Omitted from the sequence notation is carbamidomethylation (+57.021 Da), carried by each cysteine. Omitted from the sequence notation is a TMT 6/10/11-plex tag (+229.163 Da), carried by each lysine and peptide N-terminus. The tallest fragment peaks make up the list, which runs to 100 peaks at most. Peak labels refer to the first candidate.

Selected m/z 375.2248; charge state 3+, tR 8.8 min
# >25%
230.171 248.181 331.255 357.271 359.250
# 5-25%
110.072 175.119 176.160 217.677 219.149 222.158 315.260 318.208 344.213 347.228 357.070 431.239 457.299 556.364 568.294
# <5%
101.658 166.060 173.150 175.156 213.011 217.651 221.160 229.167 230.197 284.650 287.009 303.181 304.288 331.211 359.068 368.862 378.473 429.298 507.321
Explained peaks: 175.119: y(1), 303.181: y(2), 431.239: y(3), 568.294: y(4), 284.650: y(4)^2, 344.213: b(1), 457.299: b(2), 556.364: b(3), 429.298: a(2), 110.072: imm H, 230.171: cleaved tag
Candidate: NIVHQQR [high, 99%]
Mods: only the fixed ones
Chemical formula: C45[13C]4H83N16[15N]O13
Intensity explained: 35%
Backbone bonds with an ion: 6 of 6

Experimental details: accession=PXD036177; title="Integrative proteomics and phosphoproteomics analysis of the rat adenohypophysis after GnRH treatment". Source species: Rattus norvegicus. Experimental condition: material: adenohypophysis; multiplexed conditions: negative control and GnRH (gonadorelin) treated. For digestion, trypsin was used. Spectra from Q Exactive HF, fragmentation method HCD.